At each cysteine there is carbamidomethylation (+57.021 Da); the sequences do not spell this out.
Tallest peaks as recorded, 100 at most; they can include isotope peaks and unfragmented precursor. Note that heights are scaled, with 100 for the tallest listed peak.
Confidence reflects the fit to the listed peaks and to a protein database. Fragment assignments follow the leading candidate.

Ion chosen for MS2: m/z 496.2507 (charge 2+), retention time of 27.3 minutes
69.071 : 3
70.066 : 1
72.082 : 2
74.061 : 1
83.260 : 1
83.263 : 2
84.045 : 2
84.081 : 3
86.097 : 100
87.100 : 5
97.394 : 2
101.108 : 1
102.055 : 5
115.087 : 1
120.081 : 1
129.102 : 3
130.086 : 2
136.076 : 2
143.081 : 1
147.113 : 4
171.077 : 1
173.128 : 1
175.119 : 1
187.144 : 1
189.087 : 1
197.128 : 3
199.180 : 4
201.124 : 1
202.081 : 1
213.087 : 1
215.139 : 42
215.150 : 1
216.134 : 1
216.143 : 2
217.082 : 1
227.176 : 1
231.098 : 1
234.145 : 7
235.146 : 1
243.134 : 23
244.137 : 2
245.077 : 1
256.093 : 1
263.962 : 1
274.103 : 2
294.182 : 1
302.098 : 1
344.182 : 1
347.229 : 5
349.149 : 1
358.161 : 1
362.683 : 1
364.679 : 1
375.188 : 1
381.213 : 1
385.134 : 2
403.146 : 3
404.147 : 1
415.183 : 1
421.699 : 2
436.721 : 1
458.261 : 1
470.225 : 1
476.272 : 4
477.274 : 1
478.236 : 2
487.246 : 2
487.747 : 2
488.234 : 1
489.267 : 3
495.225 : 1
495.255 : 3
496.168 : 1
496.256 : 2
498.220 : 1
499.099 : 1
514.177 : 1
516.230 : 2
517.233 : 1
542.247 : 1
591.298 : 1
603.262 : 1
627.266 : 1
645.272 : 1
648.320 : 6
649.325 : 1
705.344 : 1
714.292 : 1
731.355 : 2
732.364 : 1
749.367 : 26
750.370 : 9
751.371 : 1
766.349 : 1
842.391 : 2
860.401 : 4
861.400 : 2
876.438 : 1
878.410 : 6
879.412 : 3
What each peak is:
y1: 147.113
y2: 234.145
y3: 347.229
y4: 476.272
y5: 591.298
y6: 648.320
y7: 749.367
y7(2+): 375.188
y8: 878.410
b2: 243.134
b3: 344.182
b5: 516.230
b6: 645.272
y1-H2O: 129.102
y1-NH3: 130.086
y2-H2O: 216.134
y4-H2O: 458.261
y7-H2O: 731.355
y8-H2O: 860.401
b5-H2O: 498.220
b6-H2O: 627.266
a2: 215.139
a5: 488.234
precursor-H2O(2+): 487.246
int. LS-CO: 173.128
int. LS: 201.124
int. ET-H2O: 213.087
int. DE-CO: 217.082
int. ET: 231.098
int. DE: 245.077
int. TGD-H2O: 256.093
int. TGD: 274.103
int. GDE: 302.098
int. DEL: 358.161
int. ETGD: 403.146
int. GDEL: 415.183
T immonium: 74.061
E-H2O immonium: 84.045
K-NH3 immonium: 84.081
L/I immonium: 86.097
K immonium: 101.108
E immonium: 102.055
L/I immonium M+1: 87.100
a2 M+1: 216.143
y2 M+1: 235.146
b2 M+1: 244.137
int. ETGD M+1: 404.147
y4 M+1: 477.274
precursor-H2O(2+) M+1: 487.747
b5 M+1: 517.233
y6 M+1: 649.325
y7-H2O M+1: 732.364
y7 M+1: 750.370
y7 M+2: 751.371
y8-H2O M+1: 861.400
y8 M+1: 879.412
Suggested sequence: IETGDELSK (0.99)
Mods: none
Mass error: -0.1 ppm
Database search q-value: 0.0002

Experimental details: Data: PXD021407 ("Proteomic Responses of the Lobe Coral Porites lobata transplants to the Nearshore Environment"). Organism: Porites lobata. Experimental condition: material: coral fragment; extract: host S9 post-mitochondrial protein fraction, tryptic digest. The proteins had been digested by trypsin. Note that the data were acquired on Q Exactive with HCD fragmentation.